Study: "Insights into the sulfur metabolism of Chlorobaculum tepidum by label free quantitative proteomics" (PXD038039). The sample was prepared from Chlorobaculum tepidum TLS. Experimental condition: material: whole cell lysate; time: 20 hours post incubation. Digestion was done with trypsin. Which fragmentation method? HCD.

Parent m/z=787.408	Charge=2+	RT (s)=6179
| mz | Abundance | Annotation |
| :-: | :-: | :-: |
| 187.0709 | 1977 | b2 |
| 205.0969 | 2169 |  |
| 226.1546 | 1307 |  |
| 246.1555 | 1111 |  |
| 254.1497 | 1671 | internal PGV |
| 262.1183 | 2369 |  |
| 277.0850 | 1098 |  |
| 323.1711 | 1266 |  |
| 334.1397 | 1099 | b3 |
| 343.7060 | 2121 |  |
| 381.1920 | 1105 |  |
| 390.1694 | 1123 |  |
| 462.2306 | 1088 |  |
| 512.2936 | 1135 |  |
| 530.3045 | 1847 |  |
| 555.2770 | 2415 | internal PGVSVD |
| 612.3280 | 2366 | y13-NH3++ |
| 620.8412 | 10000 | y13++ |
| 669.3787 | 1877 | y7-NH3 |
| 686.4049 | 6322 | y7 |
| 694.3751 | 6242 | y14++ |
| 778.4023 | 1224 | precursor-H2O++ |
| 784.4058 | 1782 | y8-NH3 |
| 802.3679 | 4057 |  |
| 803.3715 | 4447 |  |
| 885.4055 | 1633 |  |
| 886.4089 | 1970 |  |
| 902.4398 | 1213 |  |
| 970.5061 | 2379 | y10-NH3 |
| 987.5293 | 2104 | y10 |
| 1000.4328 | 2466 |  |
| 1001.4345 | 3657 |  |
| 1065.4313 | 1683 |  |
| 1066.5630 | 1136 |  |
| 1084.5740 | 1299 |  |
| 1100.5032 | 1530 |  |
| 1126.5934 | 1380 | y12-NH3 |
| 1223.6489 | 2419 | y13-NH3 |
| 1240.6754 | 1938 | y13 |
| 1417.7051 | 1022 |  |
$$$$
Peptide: GEFPGVSVDAGGGLRR
P(correct): 0.90
Alternative assignments: nothing close
Protein match: Bacteriochlorophyll a protein (fmoA, Q46393); Cleavage: one end was not made by the enzyme; Order not shown by the fragments: G1-E2, P4-V6, S7-D9, A10-R16